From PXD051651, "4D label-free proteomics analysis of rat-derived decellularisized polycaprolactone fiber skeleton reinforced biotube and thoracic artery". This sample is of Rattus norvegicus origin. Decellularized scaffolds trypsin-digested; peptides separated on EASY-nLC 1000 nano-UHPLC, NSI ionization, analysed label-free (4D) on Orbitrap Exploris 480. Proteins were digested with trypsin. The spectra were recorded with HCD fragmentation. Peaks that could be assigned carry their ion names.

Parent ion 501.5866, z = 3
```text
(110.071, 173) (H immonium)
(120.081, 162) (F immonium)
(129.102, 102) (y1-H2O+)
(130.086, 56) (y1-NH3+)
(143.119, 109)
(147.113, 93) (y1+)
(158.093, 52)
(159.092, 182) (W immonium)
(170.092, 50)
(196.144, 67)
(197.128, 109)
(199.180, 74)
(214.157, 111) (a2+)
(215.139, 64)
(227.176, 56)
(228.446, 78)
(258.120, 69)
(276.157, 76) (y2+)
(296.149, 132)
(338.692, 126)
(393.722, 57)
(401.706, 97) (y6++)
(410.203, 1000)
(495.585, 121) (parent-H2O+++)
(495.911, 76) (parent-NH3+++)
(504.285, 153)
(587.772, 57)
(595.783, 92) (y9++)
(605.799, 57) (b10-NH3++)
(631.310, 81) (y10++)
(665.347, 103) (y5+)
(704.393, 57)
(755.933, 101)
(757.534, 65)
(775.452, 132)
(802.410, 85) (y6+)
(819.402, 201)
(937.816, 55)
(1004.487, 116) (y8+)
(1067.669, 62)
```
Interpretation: QLAWAMHFLEEK, probability 0.99
Monoisotopic mass: 1501.7388 Da; Mass error: -0.5 ppm; Share of listed intensity explained: 38%; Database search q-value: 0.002; Species: Rattus norvegicus; Measured neutral mass: 1501.738 Da; Residues whose order the peaks leave open: Q1-L2, A5-M6, F8-E10